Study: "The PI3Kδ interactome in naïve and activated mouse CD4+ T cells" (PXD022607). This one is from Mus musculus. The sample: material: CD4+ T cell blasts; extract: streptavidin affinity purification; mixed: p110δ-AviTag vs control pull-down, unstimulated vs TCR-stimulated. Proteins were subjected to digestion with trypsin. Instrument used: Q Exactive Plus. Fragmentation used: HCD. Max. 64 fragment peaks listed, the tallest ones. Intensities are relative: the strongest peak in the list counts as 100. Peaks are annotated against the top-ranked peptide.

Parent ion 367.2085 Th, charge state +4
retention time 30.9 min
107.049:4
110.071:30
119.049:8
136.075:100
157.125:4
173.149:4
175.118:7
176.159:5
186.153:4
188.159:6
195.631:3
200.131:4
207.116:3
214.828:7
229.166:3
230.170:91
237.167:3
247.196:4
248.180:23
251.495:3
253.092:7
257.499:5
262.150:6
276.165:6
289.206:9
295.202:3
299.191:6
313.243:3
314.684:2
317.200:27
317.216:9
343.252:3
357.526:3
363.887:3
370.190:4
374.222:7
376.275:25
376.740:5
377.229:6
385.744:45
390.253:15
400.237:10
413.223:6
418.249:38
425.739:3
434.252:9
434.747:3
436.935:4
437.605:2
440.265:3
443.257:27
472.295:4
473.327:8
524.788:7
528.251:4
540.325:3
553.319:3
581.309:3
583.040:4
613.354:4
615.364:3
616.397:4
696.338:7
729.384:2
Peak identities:
y1 376.28
y3^2+ 317.22
y4^2+ 385.74
y4^3+ 257.50
y5^2+ 443.26
y6^2+ 524.79
b1 317.20
b2 418.25
b3 581.31
b4 696.34
y3-NH3 616.40
y4-H2O^2+ 376.74
y4-NH3^2+ 377.23
y5-H2O^2+ 434.25
y5-NH3^2+ 434.75
b2-H2O 400.24
a1 289.21
a2 390.25
a3 553.32
internal DH 253.09
imm(H) 110.07
imm(Y) 136.08
cleaved tag 230.17
Interpretation: [TMT6plex]-STYDHTRK[TMT6plex]
Certainty: very strong, 99%
Lower-ranked matches: n/a
Modified residues: a TMT 6/10/11-plex tag on the N-terminus and a TMT 6/10/11-plex tag on K8
Chemical formula: C58[13C]8H106N16[15N]2O19
Calculated monoisotopic mass: 1464.8091 Da
Matched intensity: 72%
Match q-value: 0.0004
Source protein: WD repeat-containing protein 11 (Wdr11, Q8K1X1)
Species: Mus musculus
Measured neutral mass: 1464.805 Da
Order not shown by the fragments: T6-R7